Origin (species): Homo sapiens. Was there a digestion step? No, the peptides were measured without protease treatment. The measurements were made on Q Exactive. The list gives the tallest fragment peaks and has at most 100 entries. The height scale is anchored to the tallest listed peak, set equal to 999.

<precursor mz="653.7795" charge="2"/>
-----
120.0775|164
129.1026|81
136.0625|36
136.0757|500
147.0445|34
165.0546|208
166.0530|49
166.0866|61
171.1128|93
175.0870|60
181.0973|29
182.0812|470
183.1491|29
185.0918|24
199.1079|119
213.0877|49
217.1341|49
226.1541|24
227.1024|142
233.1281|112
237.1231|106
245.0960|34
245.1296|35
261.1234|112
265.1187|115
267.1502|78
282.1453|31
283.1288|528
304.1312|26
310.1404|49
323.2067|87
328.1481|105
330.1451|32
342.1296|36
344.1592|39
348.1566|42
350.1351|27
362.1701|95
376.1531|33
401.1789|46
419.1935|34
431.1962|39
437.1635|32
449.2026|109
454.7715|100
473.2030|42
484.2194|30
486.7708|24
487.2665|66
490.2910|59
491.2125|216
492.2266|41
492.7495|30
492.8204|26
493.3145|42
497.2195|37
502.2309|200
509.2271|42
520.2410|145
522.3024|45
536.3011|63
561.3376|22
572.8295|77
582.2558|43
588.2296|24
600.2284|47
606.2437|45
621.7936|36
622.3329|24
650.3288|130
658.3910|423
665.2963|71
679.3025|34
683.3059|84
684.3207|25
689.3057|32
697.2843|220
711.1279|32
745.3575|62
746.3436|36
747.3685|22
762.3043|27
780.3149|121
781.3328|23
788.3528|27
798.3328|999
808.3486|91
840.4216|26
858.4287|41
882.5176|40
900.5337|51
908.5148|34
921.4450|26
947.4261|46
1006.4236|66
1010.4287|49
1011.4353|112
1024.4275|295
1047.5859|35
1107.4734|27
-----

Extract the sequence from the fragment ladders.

Precursor m/z = 653.7795, charge = 2+, neutral mass = 1305.544 Da.

y ladder from the C-terminus, baseline water + proton = 19.018:
y1 182.0812: +163.0634 = Y
y2 283.1288: +101.0476 = T
y4 509.2271: +226.0983 = a gap, perhaps E + P
From the end of the y ladder to the whole peptide (MH+): 797.32 = an unresolved gap

Here is the b series, read from the N-terminus and starting from a proton (1.007):
b2 199.1079: +198.1006 = a gap, perhaps P + T
b3 362.1701: +163.0622 = Y
b4 449.2026: +87.0325 = S
b5 520.2410: +71.0384 = A
b6 683.3059: +163.0649 = Y
b7 798.3328: +115.0269 = D
b9 1024.4275: +226.0947 = a gap, perhaps E + P
Delta mass, final b ion to full peptide (MH+ minus water): 264.11 = a gap, perhaps T + Y

Partial sequence: {198.1006}YSAYD{226.0947}TY.

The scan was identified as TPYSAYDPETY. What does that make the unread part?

198.1006: TP, 198.100 by calculation
226.0947: PE, 226.095 by calculation
Calculated mass 1305.540 Da; observed 1305.544 Da.

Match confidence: 0.99
Matched peaks: y1 182.0812 | y2 283.1288 | y4 509.2271 | b2 199.1079 | b3 362.1701 | b4 449.2026 | b5 520.2410 | b6 683.3059 | b7 798.3328 | b9 1024.4275 | y2-18 265.1187 | y4-18 491.2125 | y5-18 606.2437 | b2-18 181.0973 | b3-18 344.1592 | b4-18 431.1962 | b5-18 502.2309 | b6-18 665.2963 | b7-18 780.3149 | b9-18 1006.4236 | b10-18 1107.4734 | a2 171.1128 | int(DP-28) 185.0918 | int(DP) 213.0877 | int(PE) 227.1024 | int(PY-28) 233.1281 | int(PY) 261.1234 | int(PET-18) 310.1404 | int(PET) 328.1481 | int(PYS-18) 330.1451 | int(DPE) 342.1296 | int(PYS) 348.1566 | int(AYD) 350.1351 | int(YDP) 376.1531 | int(PYSA) 419.1935 | int(PYSAY) 582.2558 | int(PYSAYD) 697.2843 | imm Y 136.0757